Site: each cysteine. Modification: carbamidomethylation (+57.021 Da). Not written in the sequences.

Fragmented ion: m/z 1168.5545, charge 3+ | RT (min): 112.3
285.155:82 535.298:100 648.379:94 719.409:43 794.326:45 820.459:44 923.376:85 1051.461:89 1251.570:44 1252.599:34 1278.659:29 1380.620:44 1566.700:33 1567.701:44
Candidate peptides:
1. NLGIHIATPVFDGATSDDLWETVKEAGMDSDAK [90%]
Modifications: none; Molecular formula: C152H235N39O54S; Calculated mass: 3502.6562 Da; Share of listed intensity explained: 96%; Bond coverage: 12 of 32; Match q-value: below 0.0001; Protein match: DNA-directed RNA polymerase subunit beta (rpoB, Q8DS46); Taxon: Streptococcus mutans; Order not fixed by the main ion series: N1-G3, I4-H5, P9-D12, G13-L19, T22-V23, A26-K33
Peaks accounted for: 285.155 b(3); 535.298 b(5); 648.379 b(6); 719.409 b(7); 794.326 y(8); 820.459 b(8); 923.376 y(9); 1051.461 y(10); 1251.570 y(12); 1278.659 b(12); 1380.620 y(13); 1566.700 y(14); 1567.701 y(14) M+1

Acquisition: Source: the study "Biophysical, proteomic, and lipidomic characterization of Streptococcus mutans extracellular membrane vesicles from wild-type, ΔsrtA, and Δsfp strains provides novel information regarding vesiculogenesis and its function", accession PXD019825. The sample originates from Streptococcus mutans serotype C. Sample details: material: cytoplasmic membrane; medium: Terleckyj defined medium; genotype: srtA deletion. enzyme=trypsin. Instrument of acquisition: Q Exactive HF.